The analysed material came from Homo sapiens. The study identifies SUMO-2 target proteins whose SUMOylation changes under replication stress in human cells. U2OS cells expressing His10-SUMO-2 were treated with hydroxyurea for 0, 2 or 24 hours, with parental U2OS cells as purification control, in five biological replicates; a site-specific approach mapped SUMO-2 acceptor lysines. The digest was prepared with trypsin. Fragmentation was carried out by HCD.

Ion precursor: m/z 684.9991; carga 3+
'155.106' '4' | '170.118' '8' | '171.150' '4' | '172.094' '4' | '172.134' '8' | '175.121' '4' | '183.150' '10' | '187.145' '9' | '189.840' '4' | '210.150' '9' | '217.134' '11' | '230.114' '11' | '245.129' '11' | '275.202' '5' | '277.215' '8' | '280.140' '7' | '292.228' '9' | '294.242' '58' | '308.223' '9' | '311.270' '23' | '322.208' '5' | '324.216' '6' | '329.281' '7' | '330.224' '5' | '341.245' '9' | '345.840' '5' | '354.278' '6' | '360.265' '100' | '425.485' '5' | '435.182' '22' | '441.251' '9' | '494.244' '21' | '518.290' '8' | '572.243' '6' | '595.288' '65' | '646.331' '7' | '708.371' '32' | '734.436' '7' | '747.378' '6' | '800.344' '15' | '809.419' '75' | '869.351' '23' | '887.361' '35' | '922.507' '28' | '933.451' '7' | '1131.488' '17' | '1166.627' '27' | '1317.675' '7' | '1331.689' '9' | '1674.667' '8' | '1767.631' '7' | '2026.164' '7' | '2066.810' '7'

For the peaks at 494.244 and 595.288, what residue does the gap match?
The distance between the peaks is 101.044, which fits the residue mass of threonine (T), 101.048.

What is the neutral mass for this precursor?
Evaluating 3 × (m/z − 1.00728) gives 2051.975 Da.

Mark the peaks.
809.419: y7 | 595.288: y5 | 887.361: b7 | 708.371: y6 | 922.507: y8 | 1166.627: y10 | 869.351: b7-H2O | 435.182: b7-H2O++ | 494.244: y4 | 1131.488: b9 | 800.344: b6 | 245.129: int PF | 217.134: int PF-CO | 280.140: b2 | 572.243: b4 | 175.121: y1

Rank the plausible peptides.
(+43.01)-VHYENNSPFLTITSMTR, probability 99%

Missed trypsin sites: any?
Zero missed sites.

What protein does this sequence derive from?
Dolichyl-diphosphooligosaccharide--protein glycosyltransferase subunit 1 (RPN1, P04843), residues 216 to 232.